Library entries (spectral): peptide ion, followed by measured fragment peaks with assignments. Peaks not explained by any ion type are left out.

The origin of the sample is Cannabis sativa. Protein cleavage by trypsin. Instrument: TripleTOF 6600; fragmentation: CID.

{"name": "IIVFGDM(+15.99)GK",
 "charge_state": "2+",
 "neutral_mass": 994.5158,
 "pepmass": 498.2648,
 "ms2": [[120.080,6.9,"imm(F)"],[129.104,3.1,"y1-H2O"],[130.084,1.5,"y1-NH3"],[186.123,2.3,"y2-H2O"],[199.181,57.6,"a2"],[213.162,3.8,"int IV"],[227.177,26.0,"b2"],[320.127,2.3,"int FGD"],[326.249,6.9,"b3"],[351.173,7.7,"y3"],[466.190,2.3,"y4"],[489.743,2.3,"prec-NH3 2+"],[523.224,23.1,"y5"],[652.265,3.1,"y6-H2O"],[670.285,51.2,"y6"],[769.351,100.0,"y7"],[882.434,7.7,"y8"]]}
Confidence in the match: confident

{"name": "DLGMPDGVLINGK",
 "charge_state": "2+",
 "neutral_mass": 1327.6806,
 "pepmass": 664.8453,
 "ms2": [[130.087,12.5,"y1-NH3"],[147.111,20.8,"y1"],[201.126,100.0,"a2"],[229.118,58.3,"b2"],[286.141,91.7,"b3"],[318.180,16.7,"y3"],[456.760,12.5,"y9 2+"],[544.338,16.7,"y5"],[700.435,20.8,"y7"],[895.483,12.5,"y9-NH3"],[912.511,75.0,"y9"],[1100.571,16.7,"y11"]]}
Confidence in the match: confident

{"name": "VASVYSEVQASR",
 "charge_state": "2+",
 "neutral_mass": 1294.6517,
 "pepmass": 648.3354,
 "ms2": [[136.078,8.8,"imm(Y)"],[171.111,17.7,"b2"],[175.118,8.8,"y1"],[240.132,11.8,"b3-H2O"],[339.202,8.8,"b4-H2O"],[428.209,8.8,"int EVQA"],[461.241,23.5,"y4"],[560.310,8.8,"y5"],[776.383,32.3,"y7"],[939.451,100.0,"y8"]]}
Confidence in the match: confident

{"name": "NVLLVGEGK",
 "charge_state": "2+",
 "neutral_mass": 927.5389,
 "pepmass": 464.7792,
 "ms2": [[102.056,8.8,"imm(E)"],[129.102,10.1,"y1-H2O"],[147.113,8.8,"y1"],[186.124,33.7,"a2"],[204.135,13.9,"y2"],[214.116,26.4,"b2"],[390.205,22.7,"y4"],[489.262,12.6,"y5"],[602.361,10.1,"y6"],[715.424,100.0,"y7"]]}
Confidence in the match: confident

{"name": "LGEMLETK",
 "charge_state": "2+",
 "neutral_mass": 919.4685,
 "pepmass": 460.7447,
 "ms2": [[104.053,1.5,"imm(M)"],[129.102,2.4,"y1-H2O"],[130.084,2.0,"y1-NH3"],[143.117,3.2,"a2"],[147.114,4.6,"y1"],[171.112,14.9,"b2"],[230.152,2.4,"y2-H2O"],[248.163,10.4,"y2"],[300.158,6.6,"b3"],[359.190,4.6,"y3-H2O"],[377.205,4.2,"y3"],[490.292,8.8,"y4"],[621.321,23.7,"y5"],[732.353,4.4,"y6-H2O"],[750.371,25.1,"y6"],[789.370,6.1,"y7-H2O"],[807.388,100.0,"y7"]]}
Confidence in the match: probable
Competing matches: IGEMLETK: unlikely